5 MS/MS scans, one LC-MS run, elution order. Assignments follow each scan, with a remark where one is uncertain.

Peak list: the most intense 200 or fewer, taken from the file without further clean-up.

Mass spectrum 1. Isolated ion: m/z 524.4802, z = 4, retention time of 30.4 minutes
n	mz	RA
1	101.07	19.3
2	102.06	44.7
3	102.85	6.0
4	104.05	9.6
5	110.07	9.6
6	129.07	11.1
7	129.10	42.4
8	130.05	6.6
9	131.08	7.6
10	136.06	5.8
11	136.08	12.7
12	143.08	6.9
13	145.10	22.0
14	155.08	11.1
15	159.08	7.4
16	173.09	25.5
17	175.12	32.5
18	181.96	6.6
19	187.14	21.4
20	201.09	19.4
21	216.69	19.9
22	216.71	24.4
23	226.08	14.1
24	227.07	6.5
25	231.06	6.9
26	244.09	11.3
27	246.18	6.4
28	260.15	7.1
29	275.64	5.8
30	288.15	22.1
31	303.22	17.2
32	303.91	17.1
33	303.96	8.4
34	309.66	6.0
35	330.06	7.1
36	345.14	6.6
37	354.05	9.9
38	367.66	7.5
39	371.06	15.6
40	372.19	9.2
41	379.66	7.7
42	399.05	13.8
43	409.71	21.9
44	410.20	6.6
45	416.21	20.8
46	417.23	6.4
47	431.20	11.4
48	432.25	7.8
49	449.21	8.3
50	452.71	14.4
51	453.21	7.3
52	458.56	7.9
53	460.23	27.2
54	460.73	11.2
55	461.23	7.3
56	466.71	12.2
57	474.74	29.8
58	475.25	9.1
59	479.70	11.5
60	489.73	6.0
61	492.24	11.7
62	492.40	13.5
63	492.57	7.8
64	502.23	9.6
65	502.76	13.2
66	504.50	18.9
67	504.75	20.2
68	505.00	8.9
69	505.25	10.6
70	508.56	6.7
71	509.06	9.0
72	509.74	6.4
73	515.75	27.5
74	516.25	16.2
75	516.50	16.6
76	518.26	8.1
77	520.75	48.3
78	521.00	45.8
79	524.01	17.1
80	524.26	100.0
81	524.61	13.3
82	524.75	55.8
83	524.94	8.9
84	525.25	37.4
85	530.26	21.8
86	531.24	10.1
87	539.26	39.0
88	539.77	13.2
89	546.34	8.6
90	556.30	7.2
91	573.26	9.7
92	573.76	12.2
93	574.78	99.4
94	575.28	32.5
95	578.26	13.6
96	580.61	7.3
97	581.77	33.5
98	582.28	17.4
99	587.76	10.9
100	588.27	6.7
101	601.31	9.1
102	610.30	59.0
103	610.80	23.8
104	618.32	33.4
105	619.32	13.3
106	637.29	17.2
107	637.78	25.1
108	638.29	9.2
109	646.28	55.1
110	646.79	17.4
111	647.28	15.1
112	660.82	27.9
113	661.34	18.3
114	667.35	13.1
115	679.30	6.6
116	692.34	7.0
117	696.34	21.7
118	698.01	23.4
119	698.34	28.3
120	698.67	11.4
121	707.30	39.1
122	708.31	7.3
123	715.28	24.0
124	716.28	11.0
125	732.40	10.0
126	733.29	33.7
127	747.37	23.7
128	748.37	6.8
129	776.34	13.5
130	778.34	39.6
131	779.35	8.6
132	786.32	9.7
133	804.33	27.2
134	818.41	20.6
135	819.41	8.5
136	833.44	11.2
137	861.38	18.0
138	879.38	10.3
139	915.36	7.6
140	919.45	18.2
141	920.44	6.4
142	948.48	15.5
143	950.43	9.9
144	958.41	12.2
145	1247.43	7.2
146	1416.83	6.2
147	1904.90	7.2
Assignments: y1 (175.12); y2 (303.22); y3 (432.25); y5 (618.32); y5²⁺ (309.66); y6 (747.37); y7 (818.41); y7²⁺ (409.71); y8 (919.45); y8²⁺ (460.23); y10²⁺ (581.77); y11³⁺ (431.20); b2 (288.15); b3 (416.21); b4 (531.24); b6 (733.29); b7 (804.33); y9-H2O²⁺ (515.75); y10-NH3²⁺ (573.26); y11-H2O²⁺ (637.29); y11-NH3²⁺ (637.78); b2-NH3²⁺ (136.06); b6-H2O (715.28); b7-H2O (786.32); b8-H2O (915.36); a2 (260.15); a7 (776.34); int(NET) (345.14); imm. Q (101.07); imm. E (102.06); imm. M (104.05); y7²⁺ 13C (410.20); y8²⁺ 13C (460.73); y8²⁺ 13C2 (461.23); y9-H2O²⁺ 13C (516.25); y10-NH3²⁺ 13C (573.76); y10²⁺ 13C (582.28); y5 13C (619.32); y11-NH3²⁺ 13C (638.29); b6-H2O 13C (716.28); y6 13C (748.37); y7 13C (819.41)
First choice: RMQN(+0.98)DSAENETAEGEEKR [95%]
Modifications: deamidation on N4
Formula: C80H131N27O37S
Mass error: -0.1 ppm
Stretches of unproven order: R1-M2, D5-S6, N9-E10, G14-E15

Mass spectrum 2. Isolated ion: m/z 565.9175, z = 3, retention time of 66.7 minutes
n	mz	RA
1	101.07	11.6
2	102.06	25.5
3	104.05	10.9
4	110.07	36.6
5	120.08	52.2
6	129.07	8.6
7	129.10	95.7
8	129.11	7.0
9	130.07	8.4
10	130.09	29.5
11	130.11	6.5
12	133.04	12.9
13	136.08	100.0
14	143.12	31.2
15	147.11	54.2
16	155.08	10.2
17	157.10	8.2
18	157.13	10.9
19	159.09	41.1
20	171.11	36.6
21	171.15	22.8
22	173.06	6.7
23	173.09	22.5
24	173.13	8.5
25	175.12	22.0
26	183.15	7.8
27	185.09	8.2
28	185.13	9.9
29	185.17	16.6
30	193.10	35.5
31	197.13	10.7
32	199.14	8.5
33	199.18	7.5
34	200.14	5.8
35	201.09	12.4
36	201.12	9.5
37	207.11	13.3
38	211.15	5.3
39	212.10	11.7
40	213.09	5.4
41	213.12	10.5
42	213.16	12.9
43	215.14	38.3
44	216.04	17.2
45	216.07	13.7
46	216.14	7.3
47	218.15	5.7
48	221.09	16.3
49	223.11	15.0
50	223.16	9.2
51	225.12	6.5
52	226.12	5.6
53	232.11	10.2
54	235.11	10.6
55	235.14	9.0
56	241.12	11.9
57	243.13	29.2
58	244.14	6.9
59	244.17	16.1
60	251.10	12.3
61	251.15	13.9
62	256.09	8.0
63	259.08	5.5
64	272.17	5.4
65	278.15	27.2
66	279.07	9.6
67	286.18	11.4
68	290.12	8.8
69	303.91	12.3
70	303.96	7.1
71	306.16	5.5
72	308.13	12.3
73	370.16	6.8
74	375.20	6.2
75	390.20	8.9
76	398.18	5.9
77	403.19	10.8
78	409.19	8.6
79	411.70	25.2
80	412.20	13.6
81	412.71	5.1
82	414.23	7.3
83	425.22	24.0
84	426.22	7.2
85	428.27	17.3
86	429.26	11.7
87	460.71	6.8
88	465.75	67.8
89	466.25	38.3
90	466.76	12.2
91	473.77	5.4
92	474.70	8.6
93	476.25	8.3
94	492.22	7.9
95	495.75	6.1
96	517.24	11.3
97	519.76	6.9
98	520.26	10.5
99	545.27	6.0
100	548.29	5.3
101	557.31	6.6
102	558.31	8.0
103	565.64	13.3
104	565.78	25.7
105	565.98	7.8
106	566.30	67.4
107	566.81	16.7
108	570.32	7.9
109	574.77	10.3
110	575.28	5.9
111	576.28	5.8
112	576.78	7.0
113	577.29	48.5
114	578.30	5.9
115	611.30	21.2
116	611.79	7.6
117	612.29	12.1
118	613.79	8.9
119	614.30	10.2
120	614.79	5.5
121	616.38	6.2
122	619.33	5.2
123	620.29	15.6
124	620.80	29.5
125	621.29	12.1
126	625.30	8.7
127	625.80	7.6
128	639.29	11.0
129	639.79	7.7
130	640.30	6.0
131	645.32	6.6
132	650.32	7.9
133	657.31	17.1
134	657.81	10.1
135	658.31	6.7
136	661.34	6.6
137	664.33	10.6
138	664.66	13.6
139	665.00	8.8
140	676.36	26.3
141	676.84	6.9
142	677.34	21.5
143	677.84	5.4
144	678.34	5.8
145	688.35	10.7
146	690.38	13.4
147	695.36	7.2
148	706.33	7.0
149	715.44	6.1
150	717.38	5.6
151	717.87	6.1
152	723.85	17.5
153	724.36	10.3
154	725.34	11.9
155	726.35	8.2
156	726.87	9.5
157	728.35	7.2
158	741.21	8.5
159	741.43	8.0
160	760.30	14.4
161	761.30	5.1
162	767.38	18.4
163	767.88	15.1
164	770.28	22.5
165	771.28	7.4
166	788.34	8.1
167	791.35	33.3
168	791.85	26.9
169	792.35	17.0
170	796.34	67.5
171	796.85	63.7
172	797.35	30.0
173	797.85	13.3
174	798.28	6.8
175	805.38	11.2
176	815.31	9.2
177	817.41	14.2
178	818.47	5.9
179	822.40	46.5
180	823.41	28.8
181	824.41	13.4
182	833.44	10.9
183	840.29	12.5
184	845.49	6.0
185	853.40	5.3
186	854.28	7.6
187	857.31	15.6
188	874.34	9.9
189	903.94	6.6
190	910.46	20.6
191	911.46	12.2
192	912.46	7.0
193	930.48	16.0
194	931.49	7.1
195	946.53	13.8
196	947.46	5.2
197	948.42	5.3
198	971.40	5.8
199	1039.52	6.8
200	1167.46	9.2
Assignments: y1 (147.11); y2 (278.15); y3 (425.22); y4 (611.30); y5 (725.34); y6 (822.40); y6²⁺ (411.70); y10²⁺ (657.31); y13²⁺ (791.35); b8 (874.34); b9 (971.40); y1-H2O (129.10); y1-NH3 (130.09); y6-NH3 (805.38); y6-NH3²⁺ (403.19); y7-NH3²⁺ (460.71); b8-NH3 (857.31); int(PNW) (398.18); int(YRGD) (492.22); imm. M (104.05); imm. F (120.08); imm. R (129.11); imm. Y (136.08); imm. W (159.09); y6²⁺ 13C (412.20); y10²⁺ 13C (657.81); y10²⁺ 13C2 (658.31); y13²⁺ 13C (791.85); y13²⁺ 13C2 (792.35)
First choice: ND(-18.01)GNYRGDPNWFMK [75%] / NDGNYRGD(-18.01)PNWFMK [10%]

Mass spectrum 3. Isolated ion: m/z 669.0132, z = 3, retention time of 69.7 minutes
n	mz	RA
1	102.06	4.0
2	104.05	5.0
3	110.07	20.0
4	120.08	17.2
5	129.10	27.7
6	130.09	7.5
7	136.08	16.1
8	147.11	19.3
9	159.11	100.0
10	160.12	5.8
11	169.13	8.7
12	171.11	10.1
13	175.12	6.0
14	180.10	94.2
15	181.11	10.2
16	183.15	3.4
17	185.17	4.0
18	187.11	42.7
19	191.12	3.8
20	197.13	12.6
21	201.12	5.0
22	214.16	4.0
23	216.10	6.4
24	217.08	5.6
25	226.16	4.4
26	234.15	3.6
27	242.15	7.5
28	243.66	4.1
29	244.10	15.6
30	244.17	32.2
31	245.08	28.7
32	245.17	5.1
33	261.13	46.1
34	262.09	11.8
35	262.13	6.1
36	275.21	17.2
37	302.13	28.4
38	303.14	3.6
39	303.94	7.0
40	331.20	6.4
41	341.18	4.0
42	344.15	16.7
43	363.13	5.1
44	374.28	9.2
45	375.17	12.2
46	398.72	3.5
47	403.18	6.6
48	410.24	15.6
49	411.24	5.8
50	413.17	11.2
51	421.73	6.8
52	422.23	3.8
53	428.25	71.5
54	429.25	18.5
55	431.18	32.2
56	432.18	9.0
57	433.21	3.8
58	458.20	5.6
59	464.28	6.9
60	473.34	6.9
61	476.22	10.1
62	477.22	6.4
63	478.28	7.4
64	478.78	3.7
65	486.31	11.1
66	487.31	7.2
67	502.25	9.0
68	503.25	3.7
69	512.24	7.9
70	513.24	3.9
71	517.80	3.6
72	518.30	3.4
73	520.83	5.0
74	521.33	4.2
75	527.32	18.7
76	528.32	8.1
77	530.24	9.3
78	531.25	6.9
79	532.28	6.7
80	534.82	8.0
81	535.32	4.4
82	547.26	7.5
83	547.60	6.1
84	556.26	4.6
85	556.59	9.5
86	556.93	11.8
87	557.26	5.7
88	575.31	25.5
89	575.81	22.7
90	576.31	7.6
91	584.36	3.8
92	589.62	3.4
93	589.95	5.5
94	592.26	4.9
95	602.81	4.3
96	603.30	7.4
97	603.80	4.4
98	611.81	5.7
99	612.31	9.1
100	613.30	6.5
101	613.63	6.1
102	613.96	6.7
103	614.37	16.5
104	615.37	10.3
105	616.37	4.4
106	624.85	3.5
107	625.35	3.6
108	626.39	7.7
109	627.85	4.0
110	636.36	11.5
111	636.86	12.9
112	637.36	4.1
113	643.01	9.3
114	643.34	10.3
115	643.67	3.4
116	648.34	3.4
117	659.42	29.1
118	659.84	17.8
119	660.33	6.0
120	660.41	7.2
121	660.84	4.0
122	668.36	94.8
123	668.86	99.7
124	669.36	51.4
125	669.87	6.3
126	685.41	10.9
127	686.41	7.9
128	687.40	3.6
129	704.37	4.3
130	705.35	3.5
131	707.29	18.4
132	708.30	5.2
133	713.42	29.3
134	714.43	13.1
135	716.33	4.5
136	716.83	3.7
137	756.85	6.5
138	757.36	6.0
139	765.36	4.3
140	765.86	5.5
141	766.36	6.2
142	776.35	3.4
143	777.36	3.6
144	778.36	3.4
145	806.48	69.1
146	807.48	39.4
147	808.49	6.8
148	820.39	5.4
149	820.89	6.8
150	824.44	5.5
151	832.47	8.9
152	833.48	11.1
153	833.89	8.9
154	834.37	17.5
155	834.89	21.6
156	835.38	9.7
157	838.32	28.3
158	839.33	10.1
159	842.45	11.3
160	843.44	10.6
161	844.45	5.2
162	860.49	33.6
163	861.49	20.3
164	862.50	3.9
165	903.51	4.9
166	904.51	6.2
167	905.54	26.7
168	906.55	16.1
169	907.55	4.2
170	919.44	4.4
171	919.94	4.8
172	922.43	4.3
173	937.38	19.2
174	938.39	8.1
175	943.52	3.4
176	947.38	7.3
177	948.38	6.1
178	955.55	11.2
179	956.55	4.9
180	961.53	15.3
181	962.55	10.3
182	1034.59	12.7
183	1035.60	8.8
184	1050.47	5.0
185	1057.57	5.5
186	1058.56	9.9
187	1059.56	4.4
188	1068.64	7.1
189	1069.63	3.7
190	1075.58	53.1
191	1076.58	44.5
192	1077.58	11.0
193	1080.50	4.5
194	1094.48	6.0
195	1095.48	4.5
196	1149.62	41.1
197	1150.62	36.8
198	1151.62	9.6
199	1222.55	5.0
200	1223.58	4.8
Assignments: y1 (147.11); y2 (234.15); y5 (592.26); y6 (707.29); y7 (838.32); y8 (937.38); y9 (1050.47); b7²⁺ (421.73); b8 (955.55); b8²⁺ (478.28); b9 (1068.64); b9²⁺ (534.82); b10²⁺ (584.36); y1-H2O (129.10); y1-NH3 (130.09); imm. E (102.06); imm. M (104.05); b7²⁺ 13C (422.23); b9²⁺ 13C (535.32); y6 13C (708.30); y7 13C (839.33); y8 13C (938.39); b8 13C (956.55)
First choice: IKKLEDDILVMDDQN(+0.98)SK [50%] / IKKLEDDILVMDDQ(+0.98)NSK [30%]

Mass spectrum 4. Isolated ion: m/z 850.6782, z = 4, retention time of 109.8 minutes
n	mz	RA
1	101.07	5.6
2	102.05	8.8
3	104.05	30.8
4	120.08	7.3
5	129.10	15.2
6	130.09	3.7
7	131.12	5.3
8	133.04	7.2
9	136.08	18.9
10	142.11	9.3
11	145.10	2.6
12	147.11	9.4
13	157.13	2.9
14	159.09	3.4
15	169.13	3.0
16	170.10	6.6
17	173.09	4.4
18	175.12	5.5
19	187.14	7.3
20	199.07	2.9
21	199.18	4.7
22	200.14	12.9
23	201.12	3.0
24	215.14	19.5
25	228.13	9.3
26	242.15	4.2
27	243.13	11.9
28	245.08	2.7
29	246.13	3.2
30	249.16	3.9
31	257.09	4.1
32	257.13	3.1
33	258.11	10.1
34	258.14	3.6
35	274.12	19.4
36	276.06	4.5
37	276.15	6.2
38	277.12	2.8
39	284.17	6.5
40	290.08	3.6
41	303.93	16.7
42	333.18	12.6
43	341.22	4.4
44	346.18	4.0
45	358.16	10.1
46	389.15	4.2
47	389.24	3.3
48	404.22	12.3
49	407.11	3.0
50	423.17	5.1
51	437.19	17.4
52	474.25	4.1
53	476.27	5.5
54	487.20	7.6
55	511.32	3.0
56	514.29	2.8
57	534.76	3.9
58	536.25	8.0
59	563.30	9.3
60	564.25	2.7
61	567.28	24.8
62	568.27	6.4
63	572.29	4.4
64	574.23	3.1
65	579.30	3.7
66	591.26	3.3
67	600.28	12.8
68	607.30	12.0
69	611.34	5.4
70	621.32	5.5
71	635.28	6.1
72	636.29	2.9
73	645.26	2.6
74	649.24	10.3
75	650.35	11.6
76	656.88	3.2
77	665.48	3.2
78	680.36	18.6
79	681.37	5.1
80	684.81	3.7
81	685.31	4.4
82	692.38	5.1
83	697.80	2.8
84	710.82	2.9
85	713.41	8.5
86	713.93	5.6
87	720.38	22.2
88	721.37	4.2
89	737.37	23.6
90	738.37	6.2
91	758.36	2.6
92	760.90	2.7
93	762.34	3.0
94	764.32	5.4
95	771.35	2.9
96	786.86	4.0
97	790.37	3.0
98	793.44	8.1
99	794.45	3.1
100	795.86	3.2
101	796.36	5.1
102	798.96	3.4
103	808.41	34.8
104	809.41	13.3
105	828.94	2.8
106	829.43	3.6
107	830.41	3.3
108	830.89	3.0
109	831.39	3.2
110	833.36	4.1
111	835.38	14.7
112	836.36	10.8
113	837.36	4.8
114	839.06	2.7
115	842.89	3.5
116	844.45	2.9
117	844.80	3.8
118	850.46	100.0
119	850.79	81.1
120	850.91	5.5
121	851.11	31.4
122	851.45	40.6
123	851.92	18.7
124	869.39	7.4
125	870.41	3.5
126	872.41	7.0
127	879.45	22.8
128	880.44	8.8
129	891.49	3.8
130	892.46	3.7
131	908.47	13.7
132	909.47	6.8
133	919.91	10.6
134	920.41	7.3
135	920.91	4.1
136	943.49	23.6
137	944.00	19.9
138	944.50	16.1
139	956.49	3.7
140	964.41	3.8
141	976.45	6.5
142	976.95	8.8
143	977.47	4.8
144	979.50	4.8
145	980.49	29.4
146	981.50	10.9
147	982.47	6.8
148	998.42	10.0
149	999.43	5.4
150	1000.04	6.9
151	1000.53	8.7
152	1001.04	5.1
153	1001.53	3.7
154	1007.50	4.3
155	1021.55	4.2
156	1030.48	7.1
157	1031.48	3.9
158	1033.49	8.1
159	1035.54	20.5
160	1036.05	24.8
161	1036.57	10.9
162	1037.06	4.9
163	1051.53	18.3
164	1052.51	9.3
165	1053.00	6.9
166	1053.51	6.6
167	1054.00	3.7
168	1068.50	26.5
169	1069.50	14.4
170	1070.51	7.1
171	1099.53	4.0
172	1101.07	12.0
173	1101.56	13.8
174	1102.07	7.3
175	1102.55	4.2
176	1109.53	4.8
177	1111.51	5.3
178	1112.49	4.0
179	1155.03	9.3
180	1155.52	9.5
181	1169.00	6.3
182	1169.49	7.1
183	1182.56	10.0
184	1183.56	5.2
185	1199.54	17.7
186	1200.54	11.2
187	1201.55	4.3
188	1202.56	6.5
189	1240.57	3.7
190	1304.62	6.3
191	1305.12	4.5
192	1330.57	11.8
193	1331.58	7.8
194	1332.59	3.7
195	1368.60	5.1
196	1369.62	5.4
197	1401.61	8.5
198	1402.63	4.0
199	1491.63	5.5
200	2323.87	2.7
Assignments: y1 (147.11); y2 (276.15); y3 (333.18); y4 (404.22); y5 (567.28); y6 (680.36); y7 (793.44); y8 (908.47); y9 (1068.50); y9²⁺ (534.76); y10 (1199.54); y10²⁺ (600.28); y11 (1330.57); y12 (1401.61); b6 (665.48); b10²⁺ (511.32); b10³⁺ (341.22); b13²⁺ (656.88); b14²⁺ (713.41); b17²⁺ (798.96); b19²⁺ (943.49); b20²⁺ (1000.04); b21²⁺ (1035.54); b22²⁺ (1101.07); y1-H2O (129.10); y1-NH3 (130.09); y2-H2O (258.14); int(LGG) (228.13); int(AAV) (242.15); int(AGE) (258.11); int(C(+57.02)DI) (389.15); int(MC(+57.02)D) (407.11); imm. E (102.05); imm. M (104.05); imm. C(cam) (133.04); imm. Y (136.08); y6 13C (681.37); y7 13C (794.45); b19²⁺ 13C (944.00); b19²⁺ 13C2 (944.50); b20²⁺ 13C (1000.53); b20²⁺ 13C2 (1001.04); b20²⁺ 13C3 (1001.53); y9 13C (1069.50); y9 13C2 (1070.51); y10 13C (1200.54); y10 13C2 (1201.55); y11 13C (1331.58); y11 13C2 (1332.59); y12 13C (1402.63)
First choice: VKKPVIAAVN(+0.98)GYALGGGC(+57.02)ELAMMC(+57.02)DIIYAGEK [75%]

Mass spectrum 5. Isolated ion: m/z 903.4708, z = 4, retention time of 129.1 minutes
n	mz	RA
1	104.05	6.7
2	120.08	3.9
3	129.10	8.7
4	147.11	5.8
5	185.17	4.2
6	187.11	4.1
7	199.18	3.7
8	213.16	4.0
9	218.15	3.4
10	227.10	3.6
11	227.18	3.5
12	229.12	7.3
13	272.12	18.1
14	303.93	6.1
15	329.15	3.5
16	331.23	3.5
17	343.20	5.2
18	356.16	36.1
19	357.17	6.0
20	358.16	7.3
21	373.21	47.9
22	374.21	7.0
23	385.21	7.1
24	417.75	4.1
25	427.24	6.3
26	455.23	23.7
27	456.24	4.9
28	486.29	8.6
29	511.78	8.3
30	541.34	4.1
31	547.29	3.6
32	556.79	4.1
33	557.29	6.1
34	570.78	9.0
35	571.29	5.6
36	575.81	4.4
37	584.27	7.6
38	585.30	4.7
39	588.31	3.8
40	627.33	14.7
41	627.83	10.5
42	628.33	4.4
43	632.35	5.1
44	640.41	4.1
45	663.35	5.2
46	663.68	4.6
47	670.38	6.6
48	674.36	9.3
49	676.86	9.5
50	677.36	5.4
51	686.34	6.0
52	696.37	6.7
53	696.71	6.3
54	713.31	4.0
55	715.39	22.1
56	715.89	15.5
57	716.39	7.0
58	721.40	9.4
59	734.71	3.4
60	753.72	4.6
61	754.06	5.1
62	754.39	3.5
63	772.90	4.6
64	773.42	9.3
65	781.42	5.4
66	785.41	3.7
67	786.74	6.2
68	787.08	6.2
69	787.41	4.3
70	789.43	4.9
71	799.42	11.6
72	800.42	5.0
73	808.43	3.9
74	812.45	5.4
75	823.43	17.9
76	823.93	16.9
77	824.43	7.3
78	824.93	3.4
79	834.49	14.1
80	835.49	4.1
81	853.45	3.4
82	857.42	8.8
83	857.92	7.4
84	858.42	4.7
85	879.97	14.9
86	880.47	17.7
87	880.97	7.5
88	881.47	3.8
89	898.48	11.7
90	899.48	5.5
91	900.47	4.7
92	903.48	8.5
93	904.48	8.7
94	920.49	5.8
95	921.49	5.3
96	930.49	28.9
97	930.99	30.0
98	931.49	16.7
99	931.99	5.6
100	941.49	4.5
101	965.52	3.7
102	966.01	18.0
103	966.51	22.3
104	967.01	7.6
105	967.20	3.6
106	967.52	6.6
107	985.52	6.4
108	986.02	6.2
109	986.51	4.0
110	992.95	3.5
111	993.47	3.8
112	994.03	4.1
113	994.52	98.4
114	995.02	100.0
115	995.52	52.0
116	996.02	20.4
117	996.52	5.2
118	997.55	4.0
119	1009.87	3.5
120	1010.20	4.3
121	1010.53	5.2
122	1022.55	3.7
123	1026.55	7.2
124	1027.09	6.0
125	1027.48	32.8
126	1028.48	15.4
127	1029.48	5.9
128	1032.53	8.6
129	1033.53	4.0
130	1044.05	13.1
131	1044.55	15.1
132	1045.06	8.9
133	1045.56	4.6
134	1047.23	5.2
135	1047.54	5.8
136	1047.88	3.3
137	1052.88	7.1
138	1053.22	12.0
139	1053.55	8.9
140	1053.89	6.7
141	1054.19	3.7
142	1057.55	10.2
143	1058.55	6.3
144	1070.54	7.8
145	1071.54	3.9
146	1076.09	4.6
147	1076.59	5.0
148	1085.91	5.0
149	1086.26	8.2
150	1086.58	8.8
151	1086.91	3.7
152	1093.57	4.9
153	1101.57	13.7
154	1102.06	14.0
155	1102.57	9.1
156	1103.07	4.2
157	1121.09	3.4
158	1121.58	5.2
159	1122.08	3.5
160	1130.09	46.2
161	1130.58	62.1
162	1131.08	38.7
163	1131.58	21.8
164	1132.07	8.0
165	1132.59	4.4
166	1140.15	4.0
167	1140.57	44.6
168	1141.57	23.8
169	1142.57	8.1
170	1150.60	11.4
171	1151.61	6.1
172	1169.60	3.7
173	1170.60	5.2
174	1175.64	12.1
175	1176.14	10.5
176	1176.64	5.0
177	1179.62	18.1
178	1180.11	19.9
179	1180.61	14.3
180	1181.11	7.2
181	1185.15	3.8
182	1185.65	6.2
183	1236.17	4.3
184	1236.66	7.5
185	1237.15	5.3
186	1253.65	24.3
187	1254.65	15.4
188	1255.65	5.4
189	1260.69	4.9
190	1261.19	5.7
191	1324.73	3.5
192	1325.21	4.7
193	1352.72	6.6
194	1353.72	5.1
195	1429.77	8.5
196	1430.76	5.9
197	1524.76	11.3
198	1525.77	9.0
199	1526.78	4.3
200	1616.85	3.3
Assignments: y1 (147.11); y3 (373.21); y3²⁺ (187.11); y4 (486.29); y6 (674.36); y7 (773.42); y8 (920.49); y9 (1057.55); y10 (1185.65); y12 (1429.77); y12²⁺ (715.39); y13²⁺ (772.90); y14²⁺ (823.43); y15²⁺ (879.97); y16²⁺ (930.49); y17²⁺ (966.01); y18²⁺ (994.52); y18³⁺ (663.35); y19²⁺ (1044.05); y19³⁺ (696.37); y20²⁺ (1101.57); y20³⁺ (734.71); y21²⁺ (1130.09); y21³⁺ (753.72); y22²⁺ (1179.62); y22³⁺ (786.74); y28³⁺ (1009.87); y29³⁺ (1052.88); y30³⁺ (1085.91); b3 (356.16); b4 (455.23); b5 (584.27); b6 (713.31); b9 (1027.48); b10 (1140.57); b10²⁺ (570.78); b11 (1253.65); b11²⁺ (627.33); b12 (1352.72); b12²⁺ (676.86); b14 (1524.76); y1-H2O (129.10); y18-H2O²⁺ (985.52); a4 (427.24); int(IV-CO) (185.17); int(IL-CO) (199.18); int(IV) (213.16); int(PE) (227.10); int(IL) (227.18); int(VE) (229.12); int(VGD) (272.12); int(GDVG) (329.15); int(GATI) (343.20); int(VEE) (358.16); int(LVGD) (385.21); imm. M (104.05); imm. F (120.08); b3 13C (357.17); y3 13C (374.21); b4 13C (456.24); b10²⁺ 13C (571.29); b11²⁺ 13C (627.83); b11²⁺ 13C2 (628.33); y18³⁺ 13C (663.68); b12²⁺ 13C (677.36); y19³⁺ 13C (696.71); y12²⁺ 13C (715.89); y12²⁺ 13C2 (716.39); y21³⁺ 13C (754.06); y21³⁺ 13C2 (754.39); y22³⁺ 13C (787.08); y22³⁺ 13C2 (787.41); y14²⁺ 13C (823.93); y14²⁺ 13C2 (824.43); y14²⁺ 13C3 (824.93); y15²⁺ 13C (880.47); y15²⁺ 13C2 (880.97); y15²⁺ 13C3 (881.47); y8 13C (921.49); y16²⁺ 13C (930.99); y16²⁺ 13C2 (931.49); y16²⁺ 13C3 (931.99); y17²⁺ 13C (966.51); y17²⁺ 13C2 (967.01); y17²⁺ 13C3 (967.52); y18-H2O²⁺ 13C (986.02); y18²⁺ 13C (995.02); y18²⁺ 13C2 (995.52); y18²⁺ 13C3 (996.02); y28³⁺ 13C (1010.20); y28³⁺ 13C2 (1010.53); b9 13C (1028.48); b9 13C2 (1029.48); y19²⁺ 13C (1044.55); y19²⁺ 13C2 (1045.06); y19²⁺ 13C3 (1045.56); y29³⁺ 13C (1053.22); y29³⁺ 13C2 (1053.55); y9 13C (1058.55); y20²⁺ 13C (1102.06); y20²⁺ 13C2 (1102.57); y20²⁺ 13C3 (1103.07); y21²⁺ 13C (1130.58); y21²⁺ 13C2 (1131.08); y21²⁺ 13C3 (1131.58); b10 13C (1141.57); b10 13C2 (1142.57); y22²⁺ 13C (1180.11); y22²⁺ 13C2 (1180.61); y22²⁺ 13C3 (1181.11); b11 13C (1254.65); b11 13C2 (1255.65); b12 13C (1353.72); y12 13C (1430.76); b14 13C (1525.77); b14 13C2 (1526.78)
First choice: C(+39.99)IVVEEGKEILVGDVGATITDPFKHFVGMLPEK [70%]

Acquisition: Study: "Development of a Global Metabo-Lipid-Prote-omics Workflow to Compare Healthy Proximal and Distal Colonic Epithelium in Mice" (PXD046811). Sample from Mus musculus. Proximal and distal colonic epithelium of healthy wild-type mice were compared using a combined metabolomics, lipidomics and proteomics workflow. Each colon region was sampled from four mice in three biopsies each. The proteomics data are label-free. MTBE/MeOH/NH4Cl extraction; protein pellet lysed in urea, reduced, alkylated, trypsin digested, C18 desalted; nanoLC Q Exactive HF-X, DDA, positive mode. Experimental condition: genotype: wild type; health: healthy. Protease: trypsin. For these measurements the instrument was Q Exactive HF-X and fragmentation was done by HCD.